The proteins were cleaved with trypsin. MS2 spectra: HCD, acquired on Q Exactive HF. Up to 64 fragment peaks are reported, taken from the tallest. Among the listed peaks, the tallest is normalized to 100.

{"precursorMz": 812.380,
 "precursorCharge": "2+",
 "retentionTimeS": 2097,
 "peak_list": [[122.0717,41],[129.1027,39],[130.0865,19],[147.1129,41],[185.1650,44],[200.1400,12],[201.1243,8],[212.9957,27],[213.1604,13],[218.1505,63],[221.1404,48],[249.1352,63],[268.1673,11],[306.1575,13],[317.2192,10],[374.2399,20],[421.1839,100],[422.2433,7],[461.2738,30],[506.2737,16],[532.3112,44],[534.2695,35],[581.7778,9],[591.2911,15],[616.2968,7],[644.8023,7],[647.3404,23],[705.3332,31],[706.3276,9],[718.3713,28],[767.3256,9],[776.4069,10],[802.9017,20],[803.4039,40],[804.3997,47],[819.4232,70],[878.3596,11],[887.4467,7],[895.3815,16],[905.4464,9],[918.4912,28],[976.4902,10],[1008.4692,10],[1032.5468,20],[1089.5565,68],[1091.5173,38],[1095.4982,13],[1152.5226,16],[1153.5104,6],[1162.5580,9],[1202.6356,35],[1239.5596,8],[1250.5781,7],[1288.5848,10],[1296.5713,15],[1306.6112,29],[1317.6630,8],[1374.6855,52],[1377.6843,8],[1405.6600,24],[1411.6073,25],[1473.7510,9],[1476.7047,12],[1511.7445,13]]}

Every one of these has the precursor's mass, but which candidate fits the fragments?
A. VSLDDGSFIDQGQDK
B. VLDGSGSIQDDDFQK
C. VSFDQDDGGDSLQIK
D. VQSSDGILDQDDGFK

(B)

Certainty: secure
Fragment annotation: {"y1-H2O": 129.10, "y1-NH3": 130.09, "y1": 147.11, "a2": 185.17, "b2": 213.16, "y3": 422.24, "b7": 616.30, "y6": 767.33, "y7-NH3": 878.36, "y7": 895.38, "y8": 1008.47, "y9": 1095.50, "y10": 1152.52, "y11": 1239.56, "y12": 1296.57, "y13": 1411.61}